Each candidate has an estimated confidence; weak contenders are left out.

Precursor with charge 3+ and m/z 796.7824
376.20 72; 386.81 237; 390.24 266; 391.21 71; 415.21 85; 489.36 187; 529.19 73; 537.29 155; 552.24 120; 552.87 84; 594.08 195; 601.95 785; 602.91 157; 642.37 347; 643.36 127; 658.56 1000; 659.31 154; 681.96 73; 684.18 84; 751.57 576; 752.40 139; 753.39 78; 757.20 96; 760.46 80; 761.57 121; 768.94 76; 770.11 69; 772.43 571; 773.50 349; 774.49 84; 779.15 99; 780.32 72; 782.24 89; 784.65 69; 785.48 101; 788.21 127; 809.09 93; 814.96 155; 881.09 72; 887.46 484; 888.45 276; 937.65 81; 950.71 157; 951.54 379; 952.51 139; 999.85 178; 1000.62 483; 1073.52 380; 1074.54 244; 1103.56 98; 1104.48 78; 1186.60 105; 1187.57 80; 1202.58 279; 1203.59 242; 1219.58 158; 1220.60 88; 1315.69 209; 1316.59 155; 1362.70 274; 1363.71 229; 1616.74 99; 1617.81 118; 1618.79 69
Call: none found
Neutral mass: 2387.325 Da

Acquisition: The specimen is from Homo sapiens. Recorded for this sample: material: formalin-fixed paraffin-embedded tumour tissue; clinical group: soft tissue sarcoma; mixed: 10 sarcoma patient samples plus pooled reference; fraction: high-pH fraction 05. The proteins underwent trypsin digestion. The instrument was Orbitrap Fusion Lumos, and the fragmentation method was CID. Fragments were measured at unit resolution, so match them within 0.5 m/z.